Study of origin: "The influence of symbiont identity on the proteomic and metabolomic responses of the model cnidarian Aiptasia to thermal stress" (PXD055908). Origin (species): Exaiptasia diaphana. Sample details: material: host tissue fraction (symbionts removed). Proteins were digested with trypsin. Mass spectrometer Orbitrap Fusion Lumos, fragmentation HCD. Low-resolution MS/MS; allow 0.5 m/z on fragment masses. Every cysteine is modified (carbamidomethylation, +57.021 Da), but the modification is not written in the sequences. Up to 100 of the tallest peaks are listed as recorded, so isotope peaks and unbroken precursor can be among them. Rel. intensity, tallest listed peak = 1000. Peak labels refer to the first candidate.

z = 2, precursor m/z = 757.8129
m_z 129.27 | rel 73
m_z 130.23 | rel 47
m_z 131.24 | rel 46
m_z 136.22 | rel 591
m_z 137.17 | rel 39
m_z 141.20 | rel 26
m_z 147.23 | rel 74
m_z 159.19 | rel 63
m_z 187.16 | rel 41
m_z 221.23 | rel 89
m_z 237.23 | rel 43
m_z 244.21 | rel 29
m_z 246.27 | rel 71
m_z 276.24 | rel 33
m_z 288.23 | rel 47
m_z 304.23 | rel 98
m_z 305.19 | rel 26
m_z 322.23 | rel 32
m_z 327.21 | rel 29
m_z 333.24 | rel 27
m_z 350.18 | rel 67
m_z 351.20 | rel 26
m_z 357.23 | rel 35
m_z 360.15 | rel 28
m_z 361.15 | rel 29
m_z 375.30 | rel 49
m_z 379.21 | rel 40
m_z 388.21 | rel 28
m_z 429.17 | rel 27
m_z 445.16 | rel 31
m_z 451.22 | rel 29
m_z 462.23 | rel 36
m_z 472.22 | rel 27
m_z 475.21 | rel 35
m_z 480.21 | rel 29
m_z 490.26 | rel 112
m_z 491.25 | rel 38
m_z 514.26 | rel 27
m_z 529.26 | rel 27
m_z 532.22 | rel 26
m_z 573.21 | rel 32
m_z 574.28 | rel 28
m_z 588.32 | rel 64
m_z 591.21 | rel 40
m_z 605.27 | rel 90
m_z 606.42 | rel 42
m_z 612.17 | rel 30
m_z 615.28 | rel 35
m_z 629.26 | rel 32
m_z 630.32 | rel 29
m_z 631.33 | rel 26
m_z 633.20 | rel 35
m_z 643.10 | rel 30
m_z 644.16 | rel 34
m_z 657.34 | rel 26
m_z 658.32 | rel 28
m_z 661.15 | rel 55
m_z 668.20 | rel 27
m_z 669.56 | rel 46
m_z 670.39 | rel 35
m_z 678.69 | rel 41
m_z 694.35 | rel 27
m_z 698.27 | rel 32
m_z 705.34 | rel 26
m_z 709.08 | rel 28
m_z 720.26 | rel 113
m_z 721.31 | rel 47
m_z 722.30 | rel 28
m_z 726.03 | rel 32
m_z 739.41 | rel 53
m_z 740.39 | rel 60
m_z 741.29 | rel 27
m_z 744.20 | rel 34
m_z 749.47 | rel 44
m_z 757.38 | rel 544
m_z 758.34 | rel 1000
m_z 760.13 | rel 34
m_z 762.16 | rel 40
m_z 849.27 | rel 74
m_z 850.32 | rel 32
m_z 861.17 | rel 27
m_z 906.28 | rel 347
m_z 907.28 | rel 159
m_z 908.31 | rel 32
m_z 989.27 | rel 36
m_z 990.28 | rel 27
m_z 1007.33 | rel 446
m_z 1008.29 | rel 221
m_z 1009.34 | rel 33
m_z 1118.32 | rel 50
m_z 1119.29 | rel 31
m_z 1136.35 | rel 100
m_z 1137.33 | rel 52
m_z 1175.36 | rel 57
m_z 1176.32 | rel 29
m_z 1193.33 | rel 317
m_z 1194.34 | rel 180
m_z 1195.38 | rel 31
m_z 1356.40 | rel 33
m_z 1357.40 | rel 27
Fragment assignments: 147.23 = y1; 246.27 = y2; 375.30 = y3; 490.26 = y4; 605.27 = y5; 720.26 = y6; 849.27 = y7; 906.28 = y8; 1007.33 = y9; 1136.35 = y10; 1193.33 = y11; 1356.40 = y12; 159.19 = b2; 322.23 = b3; 379.21 = b4; 357.23 = y3-H2O; 472.22 = y4-H2O; 989.27 = y9-H2O; 1118.32 = y10-H2O; 1175.36 = y11-H2O; 304.23 = b3-H2O; 361.15 = b4-H2O; 591.21 = b6-H2O; 480.21 = a5; 136.22 = Imm-Y; 491.25 = y4 M+1; 606.42 = y5 M+1; 721.31 = y6 M+1; 850.32 = y7 M+1; 907.28 = y8 M+1; 1008.29 = y9 M+1; 1119.29 = y10-H2O M+1; 1137.33 = y10 M+1; 1194.34 = y11 M+1; 1357.40 = y12 M+1
Best hit: GTYGETGEDDDEVK - confident
Theoretical neutral mass: 1513.6056 Da
Precursor error: +3.7 ppm
Intensity explained: 50%
Bond coverage: 12 of 13
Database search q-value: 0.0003
Protein: Reticulocalbin-3 (A0A913Y6S9)
Protein positions: 130-143
Protein's organism: Exaiptasia diaphana
Neutral mass: 1513.611 Da
Residues whose order the peaks leave open: G1-T2